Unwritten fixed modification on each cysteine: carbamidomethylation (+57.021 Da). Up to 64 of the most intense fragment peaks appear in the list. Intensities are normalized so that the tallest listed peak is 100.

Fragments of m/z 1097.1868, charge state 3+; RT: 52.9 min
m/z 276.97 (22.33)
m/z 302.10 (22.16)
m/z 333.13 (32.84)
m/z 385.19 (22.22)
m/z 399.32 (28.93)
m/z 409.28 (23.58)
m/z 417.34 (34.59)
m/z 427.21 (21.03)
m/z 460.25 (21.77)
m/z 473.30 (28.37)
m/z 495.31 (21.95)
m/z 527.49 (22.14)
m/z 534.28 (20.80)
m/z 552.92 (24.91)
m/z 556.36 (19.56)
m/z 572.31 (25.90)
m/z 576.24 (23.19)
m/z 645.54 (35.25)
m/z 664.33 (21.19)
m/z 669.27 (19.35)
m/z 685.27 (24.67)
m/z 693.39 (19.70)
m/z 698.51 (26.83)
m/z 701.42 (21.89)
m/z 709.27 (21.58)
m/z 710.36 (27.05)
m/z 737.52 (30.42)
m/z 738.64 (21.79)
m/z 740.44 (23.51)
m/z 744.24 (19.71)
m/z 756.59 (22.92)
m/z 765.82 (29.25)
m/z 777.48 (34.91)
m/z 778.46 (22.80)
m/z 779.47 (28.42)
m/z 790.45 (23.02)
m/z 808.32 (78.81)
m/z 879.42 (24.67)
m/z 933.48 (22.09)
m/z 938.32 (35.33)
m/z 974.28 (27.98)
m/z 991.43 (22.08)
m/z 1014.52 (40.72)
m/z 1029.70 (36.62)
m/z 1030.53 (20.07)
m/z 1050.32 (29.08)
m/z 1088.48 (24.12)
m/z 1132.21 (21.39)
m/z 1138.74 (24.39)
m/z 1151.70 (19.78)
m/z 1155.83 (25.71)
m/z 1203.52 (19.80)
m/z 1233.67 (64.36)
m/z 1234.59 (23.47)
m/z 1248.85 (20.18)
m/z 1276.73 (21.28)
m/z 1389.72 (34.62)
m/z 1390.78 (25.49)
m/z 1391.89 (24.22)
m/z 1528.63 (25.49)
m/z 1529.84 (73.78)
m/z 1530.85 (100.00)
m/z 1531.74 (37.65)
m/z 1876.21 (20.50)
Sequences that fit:
1. EFM[Oxidation]EALAAGADVSM[Oxidation]IGQFGVGFYSAYLVADK (good)
Monoisotopic mass: 3288.5359 Da; Precursor mass error: +0.8 ppm; Intensity explained: 28%; Backbone bonds with an ion: 10 of 30; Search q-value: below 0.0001
Peak assignments: 808.32 is b7, 1233.67 is y11, 1029.70 is y9, 1389.72 is y13, 333.13 is y3, 737.52 is b6, 779.47 is y7, 1390.78 is y13 13C, 879.42 is b8, 1234.59 is y11 13C, 790.45 is b7-H2O, 276.97 is b2, 991.43 is y18++, 709.27 is a6, 1030.53 is y9 13C, 1203.52 is b12-H2O or b23-H2O++

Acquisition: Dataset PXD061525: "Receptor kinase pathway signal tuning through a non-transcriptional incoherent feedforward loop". Sample organism: Arabidopsis thaliana. Sample details: treatment: CLE45 peptide; material: roots; dose: 20 nM; time: 3 h treatment; extract: anti-GFP immunoprecipitate, gel lane 15-250 kDa. For digestion, trypsin was used. The experiment used Orbitrap Fusion as its mass spectrometer. Fragment tolerance: 0.5 m/z.